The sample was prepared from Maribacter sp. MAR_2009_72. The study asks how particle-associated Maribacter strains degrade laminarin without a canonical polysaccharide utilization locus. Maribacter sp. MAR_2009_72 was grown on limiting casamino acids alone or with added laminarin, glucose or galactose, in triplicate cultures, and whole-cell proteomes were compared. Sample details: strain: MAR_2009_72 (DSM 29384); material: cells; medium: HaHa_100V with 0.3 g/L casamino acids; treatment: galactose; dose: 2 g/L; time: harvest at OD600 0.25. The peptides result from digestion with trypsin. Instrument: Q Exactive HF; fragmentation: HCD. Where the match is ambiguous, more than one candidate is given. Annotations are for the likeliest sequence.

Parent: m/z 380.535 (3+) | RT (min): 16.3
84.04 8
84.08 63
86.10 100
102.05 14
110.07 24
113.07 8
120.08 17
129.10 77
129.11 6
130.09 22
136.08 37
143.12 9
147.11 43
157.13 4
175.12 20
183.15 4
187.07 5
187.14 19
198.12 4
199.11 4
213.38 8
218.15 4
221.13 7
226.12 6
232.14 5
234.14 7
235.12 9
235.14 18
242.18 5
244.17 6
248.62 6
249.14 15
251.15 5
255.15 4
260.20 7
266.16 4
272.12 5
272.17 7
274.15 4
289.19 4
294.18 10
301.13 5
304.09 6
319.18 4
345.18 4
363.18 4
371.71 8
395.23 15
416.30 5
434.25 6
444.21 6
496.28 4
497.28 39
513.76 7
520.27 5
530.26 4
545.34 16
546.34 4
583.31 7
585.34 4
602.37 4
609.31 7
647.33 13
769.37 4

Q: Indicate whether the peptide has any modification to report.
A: No, none to report.

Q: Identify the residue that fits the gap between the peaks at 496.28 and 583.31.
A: For a gap of 87.03, the match is serine (S), with residue mass 87.03.

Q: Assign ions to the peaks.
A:
imm(L/I) 86.10
y1-H2O 129.10
imm(K-NH3) 84.08
y1 147.11
y1-NH3 130.09
imm(F) 120.08
y3 395.23
imm(E) 102.05
y2 294.18
imm(E-H2O) 84.04
y5 583.31
y9^2 513.76
KEGE internal 444.21
b2 242.18
y7 769.37
y4 496.28

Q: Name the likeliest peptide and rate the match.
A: LKEGESTTFK
How sure: very strong, 99%
Close rivals: none found

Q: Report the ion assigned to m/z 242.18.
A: mz=242.18; ion=b2; description=the first 2 residues (LK), charge 1+

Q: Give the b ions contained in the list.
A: b2.

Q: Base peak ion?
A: It is imm(L/I) at m/z 86.10: the immonium ion of leucine or isoleucine.

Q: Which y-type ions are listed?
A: y1, y2, y3, y4, y5, y7 and y9.